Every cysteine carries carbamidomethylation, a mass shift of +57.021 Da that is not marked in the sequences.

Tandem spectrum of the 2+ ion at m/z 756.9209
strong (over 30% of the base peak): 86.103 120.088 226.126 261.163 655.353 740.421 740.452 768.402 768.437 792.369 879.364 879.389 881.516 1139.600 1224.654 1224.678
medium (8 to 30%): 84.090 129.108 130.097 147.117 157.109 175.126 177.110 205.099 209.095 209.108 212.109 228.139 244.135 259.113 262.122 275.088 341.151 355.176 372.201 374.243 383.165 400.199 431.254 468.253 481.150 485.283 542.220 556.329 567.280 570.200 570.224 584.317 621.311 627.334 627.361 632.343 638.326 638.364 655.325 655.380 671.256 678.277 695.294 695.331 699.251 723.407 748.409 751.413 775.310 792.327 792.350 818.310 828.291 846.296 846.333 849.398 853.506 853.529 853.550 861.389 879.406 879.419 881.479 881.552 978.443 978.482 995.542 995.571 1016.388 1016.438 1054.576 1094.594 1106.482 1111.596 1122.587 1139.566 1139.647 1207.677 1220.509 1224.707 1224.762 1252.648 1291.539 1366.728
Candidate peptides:
- RNEIAALINSGINK (prob. 99%)
Mods: none | Chemical formula: C64H113N21O21 | Theoretical neutral mass: 1511.8420 Da | Precursor mass error: -9.7 ppm | Share of listed intensity explained: 32% | Backbone bonds with an ion: 10 of 13 | Neutral mass: 1511.827 Da | Order not fixed by the main ion series: R1-E3, I4-A5
Annotated peaks: 147.117 y1 +K, 261.163 y2 +N, 374.243 y3 +I, 431.254 y4 +G, 632.343 y6 +NS, 400.199 b3 +RNE, 584.317 b5 +IA, 655.353 b6 +A, 768.437 b7 +L, 881.516 b8 +I, 995.571 b9 +N, 1139.600 b11 +SG, 1366.728 b13 +IN, 244.135 y2-NH3, 1224.707 y12-H2O, 383.165 b3-NH3, 567.280 b5-NH3, 638.326 b6-NH3, 751.413 b7-NH3, 1122.587 b11-NH3, 372.201 a3, 556.329 a5, 627.361 a6, 740.452 a7, 853.529 a8, 748.409 parent-NH3(2+)
Probably co-isolated: NCSHAEFLGFGAVSPNYNER, 3+, precursor 757.00. Ions: 699.251 b6, 792.369 y6, 846.333 b7, 879.406 y7, 1016.438 b9, 1220.509 b11

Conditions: The sample: organism: Helicobacter pylori. The proteins underwent trypsin digestion.